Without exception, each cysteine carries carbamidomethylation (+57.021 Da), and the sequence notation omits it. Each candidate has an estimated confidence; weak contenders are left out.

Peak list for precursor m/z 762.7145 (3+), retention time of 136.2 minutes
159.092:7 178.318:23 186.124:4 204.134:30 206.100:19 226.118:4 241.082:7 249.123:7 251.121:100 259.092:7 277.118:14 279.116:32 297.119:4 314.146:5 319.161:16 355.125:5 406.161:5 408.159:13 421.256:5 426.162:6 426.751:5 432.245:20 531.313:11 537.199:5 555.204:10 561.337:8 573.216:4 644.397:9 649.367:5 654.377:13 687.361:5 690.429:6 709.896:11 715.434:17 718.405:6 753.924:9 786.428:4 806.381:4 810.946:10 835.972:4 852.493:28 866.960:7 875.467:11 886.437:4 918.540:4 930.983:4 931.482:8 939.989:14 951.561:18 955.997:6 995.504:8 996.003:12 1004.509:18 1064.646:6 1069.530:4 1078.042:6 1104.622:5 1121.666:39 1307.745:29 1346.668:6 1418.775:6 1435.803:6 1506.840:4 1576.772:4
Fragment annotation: y(2) 204.13 | y(3) 319.16 | y(4) 432.25 | y(5) 531.31 | y(6) 644.40 | y(7) 715.43 | y(8) 852.49 | y(8)++ 426.75 | y(9) 951.56 | y(10) 1064.65 | y(11) 1121.67 | y(11)++ 561.34 | y(12) 1307.75 | y(12)++ 654.38 | y(13) 1435.80 | y(13)++ 718.41 | y(14) 1506.84 | y(14)++ 753.92 | y(15)++ 810.95 | y(16)++ 875.47 | y(17)++ 939.99 | y(18)++ 1004.51 | y(19)++ 1078.04 | b(2) 279.12 | b(3) 408.16 | b(4) 537.20 | y(2)-H2O 186.12 | y(13)-NH3 1418.78 | y(13)-NH3++ 709.90 | y(16)-NH3++ 866.96 | y(17)-H2O++ 930.98 | y(17)-NH3++ 931.48 | y(18)-H2O++ 995.50 | y(18)-NH3++ 996.00 | y(19)-NH3++ 1069.53 | a(2) 251.12 | internal EE-H2O 241.08 | internal FE-CO 249.12 | internal EE 259.09 | internal FE 277.12 | internal NAQ 314.15 | internal FEE 406.16 | internal LVHA 421.26 | Imm-W 159.09
Rank 1: MFEEENAQWGLVHALVLDGK (confidence 0.99)
Mods: none
Chemical formula: C103H156N26O31S
Share of listed intensity explained: 82%
Bonds covered: 18 of 19
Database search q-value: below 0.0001
Precursor neutral mass: 2285.122 Da

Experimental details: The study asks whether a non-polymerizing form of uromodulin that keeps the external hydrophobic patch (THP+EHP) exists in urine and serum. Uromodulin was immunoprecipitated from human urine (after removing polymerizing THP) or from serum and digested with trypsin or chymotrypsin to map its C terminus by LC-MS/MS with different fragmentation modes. Peptides were generated by digestion with trypsin. Peptides were fragmented with HCD.